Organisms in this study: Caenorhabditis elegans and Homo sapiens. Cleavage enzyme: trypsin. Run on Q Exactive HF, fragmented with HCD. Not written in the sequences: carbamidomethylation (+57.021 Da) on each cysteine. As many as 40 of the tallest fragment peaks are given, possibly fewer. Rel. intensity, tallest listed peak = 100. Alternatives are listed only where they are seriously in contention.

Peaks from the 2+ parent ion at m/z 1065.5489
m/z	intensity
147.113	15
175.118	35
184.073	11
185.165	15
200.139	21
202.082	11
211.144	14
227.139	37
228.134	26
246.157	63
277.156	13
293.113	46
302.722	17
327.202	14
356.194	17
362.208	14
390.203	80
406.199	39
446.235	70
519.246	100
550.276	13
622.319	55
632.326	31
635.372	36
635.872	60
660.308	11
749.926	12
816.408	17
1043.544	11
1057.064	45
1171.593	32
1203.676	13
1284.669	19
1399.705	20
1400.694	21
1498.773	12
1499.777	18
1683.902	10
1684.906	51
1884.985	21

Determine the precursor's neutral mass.
2129.083 Da [(m/z − 1.00728) × 2].

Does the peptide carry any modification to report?
Affirmative: acetylation on the N-terminus.

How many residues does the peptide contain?
The peptide has 19 residues.

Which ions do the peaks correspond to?
147.11 y1, 622.32 y5, 816.41 y7, 1043.54 y9, 1171.59 y11, 1284.67 y12, 1399.71 y13, 1498.77 y14, 227.14 b2, 390.20 b3, 519.25 b4, 632.33 b5, 362.21 a3, 356.19 internal IGAN, 406.20 internal LYE, 1499.78 y14 13C

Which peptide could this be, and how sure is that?
[Acetyl]-ALYELVDIGANLGHPSYQK
Conf.: almost certain

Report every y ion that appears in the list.
y1, y5, y7, y9, y11, y12, y13 and y14.

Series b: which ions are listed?
b2, b3, b4 and b5.